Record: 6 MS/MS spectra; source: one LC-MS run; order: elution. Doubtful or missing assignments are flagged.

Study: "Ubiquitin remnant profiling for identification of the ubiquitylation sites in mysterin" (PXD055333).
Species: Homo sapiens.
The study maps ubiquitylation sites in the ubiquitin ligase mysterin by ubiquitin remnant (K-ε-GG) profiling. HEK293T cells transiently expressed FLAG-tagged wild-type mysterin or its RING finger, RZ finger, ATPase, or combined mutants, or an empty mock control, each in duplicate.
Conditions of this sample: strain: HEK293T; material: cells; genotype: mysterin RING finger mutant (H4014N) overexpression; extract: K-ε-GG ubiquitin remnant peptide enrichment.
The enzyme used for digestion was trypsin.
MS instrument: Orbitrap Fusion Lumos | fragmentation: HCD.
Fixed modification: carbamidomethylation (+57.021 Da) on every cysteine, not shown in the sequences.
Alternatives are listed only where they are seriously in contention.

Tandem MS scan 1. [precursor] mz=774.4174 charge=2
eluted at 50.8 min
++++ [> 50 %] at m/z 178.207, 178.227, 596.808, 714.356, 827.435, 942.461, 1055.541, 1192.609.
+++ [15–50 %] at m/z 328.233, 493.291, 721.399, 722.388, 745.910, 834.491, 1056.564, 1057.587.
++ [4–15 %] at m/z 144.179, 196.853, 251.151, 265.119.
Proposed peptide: K(gg)IHIDLPNEQAR (highly likely, 90%)
PTMs: a diglycine remnant of ubiquitin on K1 | Mass error: -0.9 ppm | Protein's organism: Homo sapiens
Peak annotations:
- 942.461: y8
- 596.808: y10^2+
- 1192.609: y10
- 714.356: y6
- 1055.541: y9
- 827.435: y7
- 493.291: b3
- 834.491: b6
- 721.399: b5
- 328.233: a2
- 251.151: int(IH)

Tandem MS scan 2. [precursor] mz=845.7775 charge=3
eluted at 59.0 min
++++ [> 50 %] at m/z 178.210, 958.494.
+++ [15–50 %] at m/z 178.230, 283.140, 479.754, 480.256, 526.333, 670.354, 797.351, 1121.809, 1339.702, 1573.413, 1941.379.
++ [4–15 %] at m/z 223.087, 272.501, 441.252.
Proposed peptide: LK(gg)VAPGPSSGSTPGQVPGSSALSSPR (about even, 60%)
Peak annotations:
- 958.494: y10
- 670.354: y14^2+
- 526.333: b4
- 283.140: int(PGQ)
- 1339.702: y14
- 479.754: y10^2+

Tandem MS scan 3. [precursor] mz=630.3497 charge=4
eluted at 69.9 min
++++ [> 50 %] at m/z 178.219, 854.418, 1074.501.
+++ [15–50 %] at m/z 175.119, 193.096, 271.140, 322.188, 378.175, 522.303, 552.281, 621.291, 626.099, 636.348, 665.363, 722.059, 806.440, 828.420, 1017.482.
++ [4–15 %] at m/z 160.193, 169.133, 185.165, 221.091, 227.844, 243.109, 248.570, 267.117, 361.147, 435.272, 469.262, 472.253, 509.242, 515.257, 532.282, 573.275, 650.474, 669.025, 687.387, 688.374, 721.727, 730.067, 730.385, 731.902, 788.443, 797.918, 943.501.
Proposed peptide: IK(gg)TGPVTLHTQTAIHFAEQIAK (highly likely, 90%)
PTMs: a diglycine remnant of ubiquitin on K2 | Mass error: -0.3 ppm | Protein's organism: Homo sapiens
Peak annotations:
- 322.188: int(AIH)
- 806.440: y7
- 522.303: b9-H2O^2+
- 626.099: p-NH3^4+
- 943.501: y8
- 472.253: y8^2+
- 532.282: y14^3+
- 669.025: y18^3+
- 797.918: y14^2+
- 788.443: b14^2+
- 721.727: y20^3+
- 687.387: b12-H2O^2+
- 731.902: b13^2+

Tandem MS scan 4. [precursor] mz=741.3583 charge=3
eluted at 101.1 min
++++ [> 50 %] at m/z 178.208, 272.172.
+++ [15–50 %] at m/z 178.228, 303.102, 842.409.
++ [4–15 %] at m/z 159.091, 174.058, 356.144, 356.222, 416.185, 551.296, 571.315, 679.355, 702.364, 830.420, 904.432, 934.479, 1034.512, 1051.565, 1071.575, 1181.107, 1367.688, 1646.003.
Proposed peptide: (ac)-MELSESVQK(gg)GFQMLADPR (highly likely, 90%)
PTMs: acetylation on the N-terminus and a diglycine remnant of ubiquitin on K9 | Mass error: +1.0 ppm | Protein's organism: Homo sapiens
Peak annotations:
- 272.172: y2
- 303.102: b2
- 1034.512: y9
- 174.058: b1
- 830.420: y7
- 702.364: y6
- 416.185: b3
- 571.315: y5

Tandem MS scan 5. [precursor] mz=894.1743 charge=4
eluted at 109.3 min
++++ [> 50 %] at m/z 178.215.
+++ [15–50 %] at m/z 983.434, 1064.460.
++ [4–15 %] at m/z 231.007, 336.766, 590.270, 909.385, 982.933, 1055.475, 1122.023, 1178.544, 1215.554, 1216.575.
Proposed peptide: TDKDYLGQWLLIYFGFTHCPDVCPEELEK (about even, 60%)
Peak annotations:
- 1064.460: y17^2+
- 983.434: y16^2+ isotope
- 1215.554: y10
- 982.933: y16^2+
- 1055.475: y17-H2O^2+
- 909.385: y15^2+

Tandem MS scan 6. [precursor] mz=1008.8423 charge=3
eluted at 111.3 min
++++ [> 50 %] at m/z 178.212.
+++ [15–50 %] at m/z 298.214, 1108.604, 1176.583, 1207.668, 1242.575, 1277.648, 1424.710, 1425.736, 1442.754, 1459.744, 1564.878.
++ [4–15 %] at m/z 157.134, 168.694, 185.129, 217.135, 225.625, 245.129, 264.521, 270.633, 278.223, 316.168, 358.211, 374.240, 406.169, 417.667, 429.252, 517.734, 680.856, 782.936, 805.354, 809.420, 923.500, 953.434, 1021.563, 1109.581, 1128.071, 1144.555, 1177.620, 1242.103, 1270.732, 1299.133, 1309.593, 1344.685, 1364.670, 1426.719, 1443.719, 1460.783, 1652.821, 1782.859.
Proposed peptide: LALMLNDMELVEDIFTSCK(gg)DVVVQK (highly likely, 85%)
PTMs: a diglycine remnant of ubiquitin on K19 | Mass error: +1.1 ppm | Protein's organism: Homo sapiens
Peak annotations:
- 298.214: b3
- 1424.710: y11
- 1277.648: y10
- 1176.583: y9
- 185.129: b2
- 374.240: y3
- 1652.821: y13
- 1242.103: y20^2+
- 429.252: b4
- 1144.555: b10
- 316.168: int(ALM)
- 157.134: a2